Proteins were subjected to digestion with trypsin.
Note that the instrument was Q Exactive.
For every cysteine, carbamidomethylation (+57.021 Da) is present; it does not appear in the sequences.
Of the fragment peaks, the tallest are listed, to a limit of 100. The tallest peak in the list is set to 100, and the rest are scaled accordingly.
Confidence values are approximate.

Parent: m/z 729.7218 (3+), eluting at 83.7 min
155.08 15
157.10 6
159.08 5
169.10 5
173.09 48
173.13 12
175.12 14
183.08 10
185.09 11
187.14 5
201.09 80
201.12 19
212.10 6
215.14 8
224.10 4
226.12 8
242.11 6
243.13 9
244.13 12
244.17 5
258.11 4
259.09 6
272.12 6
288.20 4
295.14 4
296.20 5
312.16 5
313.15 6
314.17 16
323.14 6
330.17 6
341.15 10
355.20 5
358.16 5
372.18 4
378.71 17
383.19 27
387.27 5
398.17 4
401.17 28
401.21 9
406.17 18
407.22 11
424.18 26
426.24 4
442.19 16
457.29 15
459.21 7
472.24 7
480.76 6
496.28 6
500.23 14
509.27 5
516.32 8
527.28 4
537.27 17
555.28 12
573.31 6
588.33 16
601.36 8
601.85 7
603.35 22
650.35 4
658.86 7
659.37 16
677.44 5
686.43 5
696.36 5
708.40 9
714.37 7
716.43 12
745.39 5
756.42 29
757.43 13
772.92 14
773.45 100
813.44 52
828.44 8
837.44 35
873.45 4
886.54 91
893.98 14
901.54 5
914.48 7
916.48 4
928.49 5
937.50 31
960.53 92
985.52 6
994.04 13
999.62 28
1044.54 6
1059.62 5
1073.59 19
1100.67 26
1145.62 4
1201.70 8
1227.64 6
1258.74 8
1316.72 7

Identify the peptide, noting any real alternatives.
AELSIEEVDKIFGPAMGRPK 99%

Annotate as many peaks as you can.
244.17 -> y2 | 457.29 -> y4 | 588.33 -> y5 | 659.37 -> y6 | 756.42 -> y7 | 378.71 -> y7++ | 813.44 -> y8 | 407.22 -> y8++ | 480.76 -> y9++ | 1073.59 -> y10 | 1316.72 -> y12 | 658.86 -> y12++ | 708.40 -> y13++ | 772.92 -> y14++ | 837.44 -> y15++ | 893.98 -> y16++ | 937.50 -> y17++ | 994.04 -> y18++ | 201.09 -> b2 | 314.17 -> b3 | 401.21 -> b4 | 1227.64 -> b11 | 650.35 -> y12-NH3++ | 828.44 -> y15-H2O++ | 928.49 -> y17-H2O++ | 985.52 -> y18-NH3++ | 183.08 -> b2-H2O | 383.19 -> b4-H2O | 496.28 -> b5-H2O | 173.09 -> a2 | 226.12 -> internal GPA | 312.16 -> internal ELS-H2O | 330.17 -> internal ELS | 358.16 -> internal EEV | 372.18 -> internal IEE | 459.21 -> internal SIEE | 472.24 -> internal EVDK
Probably co-isolated: EAGTTILGLSEVIR/2 at m/z 729.91, with 175.12 -> y1 | 258.11 -> b3 | 288.20 -> y2 | 387.27 -> y3 | 516.32 -> y4 | 603.35 -> y5 | 716.43 -> y6 | 773.45 -> y7 | 886.54 -> y8 | 999.62 -> y9 | 1100.67 -> y10 | 1258.74 -> y12